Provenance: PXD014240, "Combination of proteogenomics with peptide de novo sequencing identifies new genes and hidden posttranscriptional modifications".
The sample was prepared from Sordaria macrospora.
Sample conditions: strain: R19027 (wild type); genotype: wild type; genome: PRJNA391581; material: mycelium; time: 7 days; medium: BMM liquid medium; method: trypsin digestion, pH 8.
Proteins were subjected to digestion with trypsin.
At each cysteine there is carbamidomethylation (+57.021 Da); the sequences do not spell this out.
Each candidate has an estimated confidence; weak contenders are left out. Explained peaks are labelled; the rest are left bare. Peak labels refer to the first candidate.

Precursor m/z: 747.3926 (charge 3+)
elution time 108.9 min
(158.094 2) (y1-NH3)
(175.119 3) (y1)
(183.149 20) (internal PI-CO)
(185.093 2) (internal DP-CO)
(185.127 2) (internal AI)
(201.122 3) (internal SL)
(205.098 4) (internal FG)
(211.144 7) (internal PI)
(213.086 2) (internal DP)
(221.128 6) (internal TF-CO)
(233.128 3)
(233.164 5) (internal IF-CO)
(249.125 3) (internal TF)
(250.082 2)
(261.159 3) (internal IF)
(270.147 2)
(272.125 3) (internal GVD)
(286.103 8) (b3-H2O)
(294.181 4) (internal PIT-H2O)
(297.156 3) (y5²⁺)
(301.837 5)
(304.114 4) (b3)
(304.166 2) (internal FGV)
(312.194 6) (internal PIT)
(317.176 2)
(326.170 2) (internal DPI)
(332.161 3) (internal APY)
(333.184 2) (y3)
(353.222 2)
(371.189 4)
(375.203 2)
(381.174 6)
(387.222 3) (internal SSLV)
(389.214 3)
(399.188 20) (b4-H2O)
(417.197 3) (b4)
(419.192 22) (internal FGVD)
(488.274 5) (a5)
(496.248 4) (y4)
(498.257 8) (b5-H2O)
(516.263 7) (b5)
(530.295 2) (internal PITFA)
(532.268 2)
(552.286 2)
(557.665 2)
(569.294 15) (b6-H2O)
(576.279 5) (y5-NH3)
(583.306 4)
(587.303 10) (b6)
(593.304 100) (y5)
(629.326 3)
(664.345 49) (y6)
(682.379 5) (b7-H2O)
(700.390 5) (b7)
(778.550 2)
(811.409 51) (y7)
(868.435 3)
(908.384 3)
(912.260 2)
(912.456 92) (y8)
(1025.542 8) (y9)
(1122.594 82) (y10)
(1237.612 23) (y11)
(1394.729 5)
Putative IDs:
1. ESSLVAIFGVDPITFAPYASR (prob. 99%)
Modified residues: none
Formula: C104H158N24O31
Calculated mass: 2239.1525 Da
Error: +1.6 ppm
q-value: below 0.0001
Protein match: AMP-dependent synthetase/ligase domain-containing protein (SMACR_02381, A0A8S8ZQL4)
Location: 586-606
Species: Sordaria macrospora